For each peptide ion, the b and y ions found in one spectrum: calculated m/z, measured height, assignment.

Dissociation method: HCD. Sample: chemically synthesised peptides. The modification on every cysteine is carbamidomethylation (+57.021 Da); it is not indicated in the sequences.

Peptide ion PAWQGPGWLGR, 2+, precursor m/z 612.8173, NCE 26
169.097|39 = b2; 175.119|9 = y1; 232.140|16 = y2
345.224|14 = y3; 355.176|34 = b3; 435.733|3 = y8^2+
483.235|38 = b4; 528.772|37 = y9^2+; 531.304|5 = y4
540.257|13 = b5; 564.291|6 = y10^2+; 588.325|4 = y5
685.378|42 = y6; 742.399|100 = y7; 870.458|43 = y8
880.410|4 = b8; 993.494|4 = b9; 1056.537|28 = y9
1127.574|13 = y10

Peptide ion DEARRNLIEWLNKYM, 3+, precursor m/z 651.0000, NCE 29
150.058|23 = y1; 245.077|2 = b2; 313.122|39 = y2
441.217|6 = y3; 484.767|2 = b8^2+; 549.289|11 = b9^2+
555.260|2 = y4; 642.328|23 = b10^2+; 698.870|35 = b11^2+
755.892|37 = b12^2+; 819.939|100 = b13^2+; 901.471|7 = b14^2+
918.483|6 = y14^2+

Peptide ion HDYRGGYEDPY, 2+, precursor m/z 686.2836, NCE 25
182.081|2 = y1; 253.093|7 = b2; 279.134|50 = y2
394.161|4 = y3; 425.186|1 = b7^2+; 489.707|3 = b8^2+
547.220|41 = b9^2+; 572.258|2 = b4; 595.747|11 = b10^2+
686.267|100 = y5; 849.364|2 = b7; 978.406|8 = b8
1093.433|53 = b9; 1119.474|6 = y9; 1234.501|7 = y10

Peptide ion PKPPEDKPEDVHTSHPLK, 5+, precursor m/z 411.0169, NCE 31
147.113|74 = y1; 179.128|95 = y3^2+; 226.155|73 = b2
247.658|12 = y4^2+; 260.197|39 = y2; 273.821|24 = y7^3+
306.843|61 = y8^3+; 323.208|5 = b3; 341.698|21 = y6^2+
357.250|100 = y3; 378.521|5 = b10^3+; 410.227|31 = y7^2+
420.551|21 = y11^3+; 457.230|52 = b12^3+; 459.761|29 = y8^2+
494.309|8 = y4; 517.275|13 = y9^2+; 567.277|57 = b10^2+
576.957|33 = y15^3+; 581.341|15 = y5; 581.796|9 = y10^2+
630.323|29 = y11^2+; 682.388|32 = y6; 819.447|9 = y7